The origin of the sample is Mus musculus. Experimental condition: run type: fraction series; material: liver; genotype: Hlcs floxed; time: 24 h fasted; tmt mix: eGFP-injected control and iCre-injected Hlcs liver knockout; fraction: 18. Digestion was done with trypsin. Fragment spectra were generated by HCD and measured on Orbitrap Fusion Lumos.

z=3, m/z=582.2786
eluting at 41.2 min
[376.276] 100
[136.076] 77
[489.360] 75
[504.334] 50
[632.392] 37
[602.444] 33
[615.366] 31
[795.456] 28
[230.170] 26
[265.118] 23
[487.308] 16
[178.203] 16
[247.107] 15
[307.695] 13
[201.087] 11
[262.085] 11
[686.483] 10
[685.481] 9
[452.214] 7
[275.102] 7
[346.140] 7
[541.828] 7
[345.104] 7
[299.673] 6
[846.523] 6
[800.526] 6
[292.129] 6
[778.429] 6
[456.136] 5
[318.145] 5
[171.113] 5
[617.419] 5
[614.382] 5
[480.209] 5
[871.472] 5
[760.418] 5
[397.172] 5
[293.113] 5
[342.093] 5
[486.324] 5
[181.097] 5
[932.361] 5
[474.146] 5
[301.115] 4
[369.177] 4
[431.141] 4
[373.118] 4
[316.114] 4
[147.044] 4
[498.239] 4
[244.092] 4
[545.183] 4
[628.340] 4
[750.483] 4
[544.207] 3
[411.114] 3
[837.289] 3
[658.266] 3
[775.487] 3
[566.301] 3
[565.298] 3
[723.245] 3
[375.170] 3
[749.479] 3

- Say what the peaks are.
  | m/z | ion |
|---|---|
| 376.276 | y1 |
| 136.076 | immonium Y |
| 504.334 | y2 |
| 632.392 | y3 |
| 615.366 | y3-NH3 |
| 795.456 | y4 |
| 230.170 | cleaved tag |
| 265.118 | a2 |
| 487.308 | y2-NH3 |
| 201.087 | internal AE |
| 275.102 | b2-H2O |
| 346.140 | b3-H2O |
| 345.104 | internal DDN |
| 292.129 | internal YQ |
| 778.429 | y4-NH3 |
| 614.382 | y3-H2O |
| 293.113 | b2 |
| 486.324 | y2-H2O |
| 932.361 | b8-H2O |
| 474.146 | internal EDDN |
| 431.141 | internal AEDD |
| 316.114 | internal AED |
| 837.289 | b7 |
| 723.245 | b6 |

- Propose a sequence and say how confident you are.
  EYAEDDNIYQQK(tmt) - almost certain, 99%

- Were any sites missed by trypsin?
  It has none.

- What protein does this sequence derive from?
  Ubiquitin thioesterase OTUB1 (Otub1, Q7TQI3), residues 60 to 71.